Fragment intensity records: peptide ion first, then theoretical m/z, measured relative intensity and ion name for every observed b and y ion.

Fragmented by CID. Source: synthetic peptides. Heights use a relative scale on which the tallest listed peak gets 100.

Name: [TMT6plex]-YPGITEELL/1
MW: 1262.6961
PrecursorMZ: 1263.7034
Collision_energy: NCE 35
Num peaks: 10
393.234 15 b1
490.286 2 b2
547.308 9 b3
660.392 22 b4
717.403 3 y6
761.440 14 b5
871.477 91 y8
890.482 33 b6
1019.525 98 b7
1132.609 100 b8

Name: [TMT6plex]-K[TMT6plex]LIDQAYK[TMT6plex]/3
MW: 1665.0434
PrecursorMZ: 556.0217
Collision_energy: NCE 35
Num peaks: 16
294.218 4 b1^2+
350.760 9 b2^2+
376.276 5 y1
407.302 13 b3^2+
464.815 100 b4^2+
528.845 16 b5^2+
539.339 11 y2
540.319 2 y7^2+
564.363 6 b6^2+
587.428 1 b1
610.376 6 y3
645.895 4 b7^2+
738.435 29 y4
853.462 8 y5
928.623 2 b4
966.546 1 y6

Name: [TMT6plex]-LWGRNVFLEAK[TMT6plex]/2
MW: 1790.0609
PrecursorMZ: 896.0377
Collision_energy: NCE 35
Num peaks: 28
343.254 14 b1
376.276 34 y1
447.313 71 y2
478.287 1 b6^2+
529.334 6 b2
551.822 2 b7^2+
576.355 27 y3
586.355 5 b3
603.364 5 y8^2+
608.364 4 b8^2+
631.875 4 y9^2+
672.885 26 b9^2+
689.440 22 y4
708.404 12 b10^2+
724.914 18 y10^2+
742.456 15 b4
836.508 27 y5
856.499 10 b5
935.576 13 y6
955.568 9 b6
1049.619 22 y7
1102.636 12 b7
1205.720 3 y8
1215.720 26 b8
1262.742 10 y9
1344.763 100 b9
1415.800 31 b10
1448.821 17 y10

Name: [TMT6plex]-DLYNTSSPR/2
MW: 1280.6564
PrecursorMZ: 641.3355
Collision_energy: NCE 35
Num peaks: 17
272.172 16 y2
274.145 3 y5^2+
345.197 94 b1
359.204 8 y3
412.698 2 y7^2+
446.236 15 y4
458.281 44 b2
547.283 18 y5
621.345 46 b3
661.326 29 y6
735.387 41 b4
824.390 59 y7
836.435 35 b5
923.467 30 b6
937.474 100 y8
1010.499 63 b7
1107.552 11 b8

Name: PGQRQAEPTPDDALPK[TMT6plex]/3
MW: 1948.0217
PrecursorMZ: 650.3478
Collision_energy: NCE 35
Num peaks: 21
237.168 2 y2^2+
376.276 4 y1
384.193 1 b7^2+
432.720 1 b8^2+
473.328 100 y2
483.244 6 b9^2+
492.782 5 y7^2+
567.300 1 b5
586.413 7 y3
589.283 7 b11^2+
591.832 9 y9^2+
638.337 6 b6
657.450 3 y4
682.315 27 b13^2+
691.872 1 y11^2+
738.857 72 b14^2+
767.379 14 b7
772.477 3 y5
897.981 2 y14^2+
965.480 7 b9
984.556 4 y7

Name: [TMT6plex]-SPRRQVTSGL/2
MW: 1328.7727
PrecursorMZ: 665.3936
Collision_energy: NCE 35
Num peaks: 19
276.155 1 y3
317.202 13 b1
377.203 4 y4
414.255 2 b2
427.762 7 b5^2+
476.271 3 y5
477.296 9 b6^2+
507.296 13 y9^2+
527.820 4 b7^2+
570.356 33 b3
571.336 13 b8^2+
599.846 100 b9^2+
604.330 7 y6
726.457 7 b4
760.431 11 y7
916.532 1 y8
953.584 2 b6
1013.585 4 y9
1054.632 1 b7

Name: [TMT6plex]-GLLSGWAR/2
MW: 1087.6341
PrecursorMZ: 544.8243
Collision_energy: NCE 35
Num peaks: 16
175.119 34 y1
246.156 3 y2
287.192 22 b1
345.190 2 y6^2+
400.276 39 b2
401.732 5 y7^2+
432.235 6 y3
489.257 20 y4
513.360 50 b3
576.289 27 y5
600.392 33 b4
657.413 75 b5
689.373 41 y6
802.457 17 y7
843.493 94 b6
914.530 100 b7